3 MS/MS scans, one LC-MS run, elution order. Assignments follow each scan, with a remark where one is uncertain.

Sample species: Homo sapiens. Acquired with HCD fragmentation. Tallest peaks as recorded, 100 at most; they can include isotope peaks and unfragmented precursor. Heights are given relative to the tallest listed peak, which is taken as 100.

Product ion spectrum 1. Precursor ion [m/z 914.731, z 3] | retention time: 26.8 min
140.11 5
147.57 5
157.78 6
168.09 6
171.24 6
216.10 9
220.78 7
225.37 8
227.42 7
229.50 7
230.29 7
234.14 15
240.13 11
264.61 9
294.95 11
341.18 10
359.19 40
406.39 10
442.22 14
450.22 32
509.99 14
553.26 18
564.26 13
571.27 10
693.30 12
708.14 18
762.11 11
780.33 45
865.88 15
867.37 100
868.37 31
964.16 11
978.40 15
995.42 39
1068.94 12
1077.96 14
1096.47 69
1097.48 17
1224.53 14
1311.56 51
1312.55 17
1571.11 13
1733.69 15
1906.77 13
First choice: GSLTTEGGAQTDGQQSQTQSSENSESK (90%)
Theoretical neutral mass: 2741.1860 Da; From protein: RNA binding protein fox-1 homolog 2 (RBFOX2, O43251); Species: Homo sapiens; Precursor neutral mass: 2741.171 Da
Interpreted peaks: 234.14 y2 +SK | 450.22 y4 +SE | 564.26 y5 +N | 693.30 y6 +E | 780.33 y7 +S | 867.37 y8 +S | 995.42 y9 +Q | 1096.47 y10 +T | 1224.53 y11 +Q | 1311.56 y12 +S | 359.19 b4 | 978.40 y9-NH3 | 1068.94 y21-NH3²⁺ | 240.13 b3-H2O | 341.18 b4-H2O | 442.22 b5-H2O | 571.27 b6-H2O | 216.10 int. QS | 868.37 y8 isotope | 1312.55 y12 isotope

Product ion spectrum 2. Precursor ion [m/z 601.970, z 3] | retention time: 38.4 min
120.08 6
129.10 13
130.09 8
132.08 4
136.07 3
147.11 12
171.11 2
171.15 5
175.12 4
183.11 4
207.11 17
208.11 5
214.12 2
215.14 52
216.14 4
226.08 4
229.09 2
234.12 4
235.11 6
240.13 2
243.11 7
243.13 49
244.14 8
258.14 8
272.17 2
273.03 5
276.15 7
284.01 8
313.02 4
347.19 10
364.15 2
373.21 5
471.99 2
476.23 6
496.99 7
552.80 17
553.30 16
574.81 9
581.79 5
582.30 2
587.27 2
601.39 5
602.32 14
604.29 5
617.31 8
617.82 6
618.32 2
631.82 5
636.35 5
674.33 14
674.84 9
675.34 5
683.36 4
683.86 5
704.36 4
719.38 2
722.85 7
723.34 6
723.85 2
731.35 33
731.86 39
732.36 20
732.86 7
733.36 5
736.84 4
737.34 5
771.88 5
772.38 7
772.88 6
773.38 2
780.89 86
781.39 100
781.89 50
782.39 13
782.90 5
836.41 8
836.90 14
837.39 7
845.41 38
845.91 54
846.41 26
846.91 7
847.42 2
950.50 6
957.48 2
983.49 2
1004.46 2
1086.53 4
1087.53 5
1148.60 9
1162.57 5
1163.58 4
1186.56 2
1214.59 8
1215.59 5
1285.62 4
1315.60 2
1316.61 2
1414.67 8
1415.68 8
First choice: NEVNNM[Oxidation]LKQLQEAEK (90%)
Theoretical neutral mass: 1802.8833 Da; From protein: Laminin subunit gamma-1 (LAMC1, P11047); Species: Homo sapiens; Precursor neutral mass: 1802.888 Da
Interpreted peaks: 147.11 y1 +K | 276.15 y2 +E | 347.19 y3 +A | 476.23 y4 +E | 604.29 y5 +Q | 129.10 y1-H2O | 130.09 y1-NH3 | 258.14 y2-H2O | 587.27 y5-NH3 | 722.85 y12-NH3²⁺ | 772.38 y13-NH3²⁺ | 836.90 y14-NH3²⁺ | 226.08 b2-H2O | 723.34 y12-NH3²⁺ isotope | 723.85 y12-NH3²⁺ 2nd isotope | 772.88 y13-NH3²⁺ isotope | 773.38 y13-NH3²⁺ 2nd isotope

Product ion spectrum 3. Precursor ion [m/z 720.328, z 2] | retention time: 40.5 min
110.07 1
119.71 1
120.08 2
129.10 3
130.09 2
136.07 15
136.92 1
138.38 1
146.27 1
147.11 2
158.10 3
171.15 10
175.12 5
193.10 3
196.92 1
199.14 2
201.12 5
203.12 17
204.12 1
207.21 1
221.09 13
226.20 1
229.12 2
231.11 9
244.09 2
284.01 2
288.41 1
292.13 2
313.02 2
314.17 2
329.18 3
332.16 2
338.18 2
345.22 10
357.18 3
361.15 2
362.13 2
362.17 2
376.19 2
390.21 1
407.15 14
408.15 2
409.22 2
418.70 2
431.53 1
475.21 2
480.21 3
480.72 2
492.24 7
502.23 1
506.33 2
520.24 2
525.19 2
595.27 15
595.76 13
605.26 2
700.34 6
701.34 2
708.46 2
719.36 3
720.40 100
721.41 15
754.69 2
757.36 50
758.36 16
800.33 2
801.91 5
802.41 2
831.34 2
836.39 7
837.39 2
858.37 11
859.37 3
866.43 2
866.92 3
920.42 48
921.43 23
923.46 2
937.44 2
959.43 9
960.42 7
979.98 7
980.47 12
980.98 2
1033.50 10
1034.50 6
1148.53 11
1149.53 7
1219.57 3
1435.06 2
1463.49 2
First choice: YGADLYGGYAAYR (50%) or YGADIYGGYAAYR (50%)
Precursor neutral mass: 1438.641 Da
Interpreted peaks, assuming the first: 175.12 y1 +R | 338.18 y2 +Y | 409.22 y3 +A | 700.34 y6 +GYA | 757.36 y7 +G | 920.42 y8 +Y | 1033.50 y9 +L | 1148.53 y10 +D | 1219.57 y11 +A | 221.09 b2 +YG | 292.13 b3 +A | 407.15 b4 +D | 520.24 b5 +L | 502.23 b5-H2O | 193.10 a2 | 492.24 a5 | 201.12 int. DL-CO | 229.12 int. DL | 244.09 int. GAD | 357.18 int. GADL | 136.07 imm Y | 408.15 b4 isotope | 701.34 y6 isotope | 758.36 y7 isotope | 921.43 y8 isotope | 1034.50 y9 isotope | 1149.53 y10 isotope